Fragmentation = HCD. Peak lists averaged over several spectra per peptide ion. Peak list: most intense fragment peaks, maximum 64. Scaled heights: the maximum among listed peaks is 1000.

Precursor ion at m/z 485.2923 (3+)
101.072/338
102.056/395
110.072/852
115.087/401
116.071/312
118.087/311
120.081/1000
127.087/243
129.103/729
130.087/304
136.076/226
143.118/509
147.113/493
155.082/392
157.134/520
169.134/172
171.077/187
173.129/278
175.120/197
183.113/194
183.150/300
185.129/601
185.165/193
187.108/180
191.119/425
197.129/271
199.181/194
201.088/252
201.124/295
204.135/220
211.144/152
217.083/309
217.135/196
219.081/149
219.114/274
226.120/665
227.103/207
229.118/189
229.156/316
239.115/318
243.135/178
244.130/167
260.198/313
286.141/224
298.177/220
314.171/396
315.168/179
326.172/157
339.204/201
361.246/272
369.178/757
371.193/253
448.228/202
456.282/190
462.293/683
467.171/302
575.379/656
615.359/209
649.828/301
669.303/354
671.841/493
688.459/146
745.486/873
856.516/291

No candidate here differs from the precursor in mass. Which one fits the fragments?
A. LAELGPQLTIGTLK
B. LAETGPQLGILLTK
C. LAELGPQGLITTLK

C, i.e. LAELGPQGLITTLK. b and y ions matched in the spectrum: 6 for A, 4 for B and 9 for C.

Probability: 0.99
Peak assignments:
mz,ion
101.072,Q immonium
102.056,E immonium
129.103,y1-H2O
130.087,y1-NH3
147.113,y1
157.134,a2
185.129,b2
260.198,y2
314.171,b3
361.246,y3
371.193,int(AELG)
462.293,y4
575.379,y5
688.459,y6
745.486,y7
856.516,y8-NH3